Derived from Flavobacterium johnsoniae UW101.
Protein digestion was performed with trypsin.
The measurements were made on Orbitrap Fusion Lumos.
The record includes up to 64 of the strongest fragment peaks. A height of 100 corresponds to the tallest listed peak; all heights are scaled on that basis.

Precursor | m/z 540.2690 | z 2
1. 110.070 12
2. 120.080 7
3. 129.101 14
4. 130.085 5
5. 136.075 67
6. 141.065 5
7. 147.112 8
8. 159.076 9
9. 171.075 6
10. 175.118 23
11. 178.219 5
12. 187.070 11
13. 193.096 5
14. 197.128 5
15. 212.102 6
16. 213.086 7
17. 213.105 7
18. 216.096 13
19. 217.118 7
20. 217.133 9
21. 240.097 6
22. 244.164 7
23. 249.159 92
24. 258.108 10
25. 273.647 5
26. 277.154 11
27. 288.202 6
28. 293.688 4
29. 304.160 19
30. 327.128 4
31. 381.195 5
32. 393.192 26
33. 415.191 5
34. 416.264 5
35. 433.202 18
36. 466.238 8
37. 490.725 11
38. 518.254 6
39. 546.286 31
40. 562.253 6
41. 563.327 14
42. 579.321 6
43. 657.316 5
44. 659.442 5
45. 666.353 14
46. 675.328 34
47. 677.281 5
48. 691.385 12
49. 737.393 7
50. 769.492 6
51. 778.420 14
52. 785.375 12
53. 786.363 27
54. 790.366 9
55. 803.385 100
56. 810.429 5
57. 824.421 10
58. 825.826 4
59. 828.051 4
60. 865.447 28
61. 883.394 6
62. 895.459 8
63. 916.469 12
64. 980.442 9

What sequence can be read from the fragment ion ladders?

With a charge of 2+, the precursor at m/z 540.2690 amounts to 1078.523 Da as a neutral molecule.

y series read C-terminus first; origin at water plus a proton (19.018):
y1 175.118: +156.100 = R
y2 304.160: +129.042 = E
y3 433.202: +129.042 = E
y4 546.286: +113.084 = L/I
y5 675.328: +129.042 = E
y6 803.385: +128.057 = Q
y7 916.469: +113.084 = L/I
Last y -> MH+ (whole peptide): 163.06 = Y

Result: YIQEIEER, 1078.529 Da (calculated). The ladders do not distinguish L from I.

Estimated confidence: confident, 99%
Interpreted peaks: 136.08 (Imm-Y), 175.12 (y1), 240.10 (internal QE-H2O), 249.16 (a2), 258.11 (internal QE), 273.65 (y4(2+)), 277.15 (b2), 304.16 (y2), 393.19 (y6-H2O(2+)), 415.19 (y3-H2O), 433.20 (y3), 546.29 (y4), 657.32 (y5-H2O), 675.33 (y5), 785.38 (y6-H2O), 786.36 (y6-NH3), 803.39 (y6), 916.47 (y7)